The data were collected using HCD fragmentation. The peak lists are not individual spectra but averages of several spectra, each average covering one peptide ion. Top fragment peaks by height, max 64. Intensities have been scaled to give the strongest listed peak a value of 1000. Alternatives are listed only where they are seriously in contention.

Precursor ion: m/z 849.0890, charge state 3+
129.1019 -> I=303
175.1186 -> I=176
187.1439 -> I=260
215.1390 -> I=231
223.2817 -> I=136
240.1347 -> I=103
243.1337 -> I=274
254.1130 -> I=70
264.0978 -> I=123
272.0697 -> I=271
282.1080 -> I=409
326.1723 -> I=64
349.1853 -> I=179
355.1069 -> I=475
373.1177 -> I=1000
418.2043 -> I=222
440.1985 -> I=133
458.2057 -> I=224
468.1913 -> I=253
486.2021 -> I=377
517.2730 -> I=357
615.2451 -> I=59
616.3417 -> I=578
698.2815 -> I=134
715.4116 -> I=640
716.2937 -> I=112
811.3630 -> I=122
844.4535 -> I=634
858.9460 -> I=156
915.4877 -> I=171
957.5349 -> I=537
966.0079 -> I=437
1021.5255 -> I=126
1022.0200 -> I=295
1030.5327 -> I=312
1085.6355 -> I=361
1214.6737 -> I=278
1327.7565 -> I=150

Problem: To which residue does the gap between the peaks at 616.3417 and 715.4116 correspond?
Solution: Gap 99.0699: valine (V), residue mass 99.0684.

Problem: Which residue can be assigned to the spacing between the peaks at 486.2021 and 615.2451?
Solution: The difference is 129.0430, which corresponds to glutamate (E), residue mass 129.0426.

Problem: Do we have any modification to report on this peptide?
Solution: Yes: cyclisation to pyroglutamate on E1 and carbamidomethylation on C2.

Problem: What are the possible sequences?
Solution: E[Glu->pyro-Glu]C[Carbamidomethyl]TLETLEEMLEKLEVVVNER, 0.99

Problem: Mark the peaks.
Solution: {"175.12": "y1", "187.14": "internal TL-CO", "215.14": "internal TL", "243.13": "internal LE", "272.07": "b2", "355.11": "b3-H2O", "373.12": "b3", "418.20": "y3", "458.21": "a4", "468.19": "b4-H2O", "486.20": "b4", "517.27": "y4", "615.25": "b5", "616.34": "y5", "698.28": "b6-H2O", "715.41": "y6", "716.29": "b6", "811.36": "b7-H2O", "844.45": "y7", "858.95": "y14++", "915.49": "y15++", "957.53": "y8", "966.01": "y16++", "1021.53": "y17-H2O++", "1022.02": "y17-NH3++", "1030.53": "y17++", "1085.64": "y9", "1214.67": "y10", "1327.76": "y11"}

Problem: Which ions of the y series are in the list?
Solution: y1, y3, y4, y5, y6, y7, y8, y9, y10, y11, y14, y15, y16 and y17.

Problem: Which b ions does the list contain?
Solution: b2, b3, b4, b5 and b6.